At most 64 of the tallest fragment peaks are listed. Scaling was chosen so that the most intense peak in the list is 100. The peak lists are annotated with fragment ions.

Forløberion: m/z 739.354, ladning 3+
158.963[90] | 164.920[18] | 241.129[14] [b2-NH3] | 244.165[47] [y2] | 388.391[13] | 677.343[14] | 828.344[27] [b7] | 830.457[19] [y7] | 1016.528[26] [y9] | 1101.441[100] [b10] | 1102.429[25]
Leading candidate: TRPDNEDTGDVGESENKKPK
Confidence: 0.90
Other possibilities: n/a
PTMs: none
Molecular formula: C89H146N28O38
Calculated monoisotopic mass: 2215.0353 Da
Intensity explained: 59%
Backbone bonds with an ion: 5 of 19
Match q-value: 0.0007
Protein match: Nucleolar protein 4 (NOP4, P37838)
Taxon: Saccharomyces cerevisiae
Observed mass: 2215.040 Da
Stretches of unproven order: T1-D7, T8-D10, G12-E13, S14-K18, P19-K20

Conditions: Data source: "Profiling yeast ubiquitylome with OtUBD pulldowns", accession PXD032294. Species of origin: Saccharomyces cerevisiae. The sample: material: whole cell lysate, affinity pulldown eluate; medium: YPD; time: mid-exponential phase. Proteins were subjected to digestion with trypsin. The peptides were measured on Q Exactive.